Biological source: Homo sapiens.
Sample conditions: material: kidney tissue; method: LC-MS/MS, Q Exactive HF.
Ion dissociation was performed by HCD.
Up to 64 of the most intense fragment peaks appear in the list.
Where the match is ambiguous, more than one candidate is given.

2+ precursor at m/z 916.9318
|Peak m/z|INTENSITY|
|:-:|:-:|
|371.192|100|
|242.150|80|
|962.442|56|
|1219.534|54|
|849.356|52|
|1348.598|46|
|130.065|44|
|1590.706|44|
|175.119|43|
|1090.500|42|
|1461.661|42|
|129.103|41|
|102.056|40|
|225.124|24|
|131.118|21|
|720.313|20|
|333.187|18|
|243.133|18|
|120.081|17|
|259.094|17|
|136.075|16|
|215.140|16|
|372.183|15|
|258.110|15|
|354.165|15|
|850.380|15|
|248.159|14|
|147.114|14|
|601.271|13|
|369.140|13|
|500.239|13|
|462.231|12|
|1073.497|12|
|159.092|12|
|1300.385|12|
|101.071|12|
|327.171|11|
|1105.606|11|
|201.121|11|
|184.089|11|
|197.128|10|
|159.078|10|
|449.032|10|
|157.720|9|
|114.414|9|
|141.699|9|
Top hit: IQELEEQLEEEESAR selected as M+1, probability 0.90
Elemental formula: C75H122N20O33; Theoretical neutral mass: 1830.8483 Da; Matched intensity: 69%; Bonds covered: 11 of 14; Source protein: Myosin-9 (MYH9, P35579); Measured neutral mass: 1831.849 Da (M+1 peak); Order taken from the database: I1-Q2, S13-A14
Assigned peaks: y1 +R at 175.119; y3 +SA at 333.187; y4 +E at 462.231; y6 +EE at 720.313; y7 +E at 849.356; y8 +L at 962.442; y9 +Q at 1090.500; y10 +E at 1219.534; y11 +E at 1348.598; y12 +L at 1461.661; y13 +E at 1590.706; b2 +IQ at 242.150; b3 +E at 371.192; y10-H2O++ at 601.271; b2-NH3 at 225.124; b3-NH3 at 354.165; internal-EL-CO at 215.140; internal-EL at 243.133; internal-QE at 258.110; internal-EE at 259.094; internal-QELE at 500.239; imm. Q at 101.071; imm. E at 102.056